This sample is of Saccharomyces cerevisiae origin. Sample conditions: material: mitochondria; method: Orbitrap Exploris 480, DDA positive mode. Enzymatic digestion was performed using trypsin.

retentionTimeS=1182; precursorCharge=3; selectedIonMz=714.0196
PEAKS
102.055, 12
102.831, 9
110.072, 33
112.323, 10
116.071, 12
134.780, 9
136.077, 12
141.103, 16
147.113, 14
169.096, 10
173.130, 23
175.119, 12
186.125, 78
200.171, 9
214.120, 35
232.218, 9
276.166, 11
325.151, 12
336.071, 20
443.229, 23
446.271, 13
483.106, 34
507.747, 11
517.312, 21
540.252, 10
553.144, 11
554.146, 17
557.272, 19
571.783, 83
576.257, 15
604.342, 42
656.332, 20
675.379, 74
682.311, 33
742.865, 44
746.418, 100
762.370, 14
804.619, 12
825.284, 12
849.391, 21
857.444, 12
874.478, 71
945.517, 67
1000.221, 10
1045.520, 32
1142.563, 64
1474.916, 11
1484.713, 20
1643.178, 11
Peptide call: NVSQGAVPSSAPPVSGGNYSHK, highly likely
Monoisotopic mass: 2139.0345 Da | Bond coverage: 7 of 21 | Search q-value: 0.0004
Matched peaks: y11++ at 571.783, a2 at 186.125, y11 at 1142.563, y15++ at 742.865, b2 at 214.120, imm. H at 110.072, y10 at 1045.520, y8 at 849.391, b7 at 656.332, y15 at 1484.713, b6 at 557.272, y1 at 147.113, imm. Y at 136.077